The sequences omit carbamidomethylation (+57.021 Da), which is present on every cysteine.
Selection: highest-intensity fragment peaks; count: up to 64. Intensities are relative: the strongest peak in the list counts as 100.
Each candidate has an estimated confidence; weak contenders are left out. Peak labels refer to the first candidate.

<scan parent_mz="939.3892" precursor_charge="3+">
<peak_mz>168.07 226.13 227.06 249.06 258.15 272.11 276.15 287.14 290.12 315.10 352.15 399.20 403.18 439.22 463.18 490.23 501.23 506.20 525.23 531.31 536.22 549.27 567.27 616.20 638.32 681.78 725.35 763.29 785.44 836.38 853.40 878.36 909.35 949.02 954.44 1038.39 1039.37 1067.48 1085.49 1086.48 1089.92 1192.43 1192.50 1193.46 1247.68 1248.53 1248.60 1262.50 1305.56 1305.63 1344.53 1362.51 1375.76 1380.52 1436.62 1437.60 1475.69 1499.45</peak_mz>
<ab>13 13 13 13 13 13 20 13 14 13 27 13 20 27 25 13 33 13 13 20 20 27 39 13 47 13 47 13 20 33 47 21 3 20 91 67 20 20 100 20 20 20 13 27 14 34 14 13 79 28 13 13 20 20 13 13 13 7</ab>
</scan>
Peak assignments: 276.15 = y2+ | 439.22 = y3+ | 567.27 = y4+ | 638.32 = y5+ | 725.35 = y6+ | 853.40 = y7+ | 954.44 = y8+ | 1085.49 = y9+ | 1248.53 = y10+ | 1305.56 = y11+ | 1436.62 = y12+ | 878.36 = b8+ | 1038.39 = b9+ | 1380.52 = b13+ | 1089.92 = b20++ | 258.15 = y2-H2O+ | 549.27 = y4-H2O+ | 836.38 = y7-NH3+ | 1067.48 = y9-H2O+ | 1362.51 = b13-H2O+ | 681.78 = b13-H2O++ | 1262.50 = b23-NH3++ | 290.12 = internal TMG
Ranking:
1. GKDAFEDDCPGSTMGYMTQSAQYEK 99%
PTMs: only the fixed ones
Chemical formula: C117H174N30O45S3
Theoretical neutral mass: 2815.1411 Da
Bond coverage: 13 of 24
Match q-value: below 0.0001
Taxon: Sus scrofa
Residues whose order the peaks leave open: G1-D8, P10-T13, E24-K25

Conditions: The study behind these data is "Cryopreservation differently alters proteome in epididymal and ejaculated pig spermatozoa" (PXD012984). The sample was obtained from Sus scrofa domesticus. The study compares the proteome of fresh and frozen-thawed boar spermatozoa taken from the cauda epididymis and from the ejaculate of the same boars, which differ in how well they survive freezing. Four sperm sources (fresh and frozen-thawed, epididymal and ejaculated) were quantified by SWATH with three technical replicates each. Conditions of this sample: material: spermatozoa. Peptides were generated by digestion with trypsin. Data were collected on TripleTOF 5600.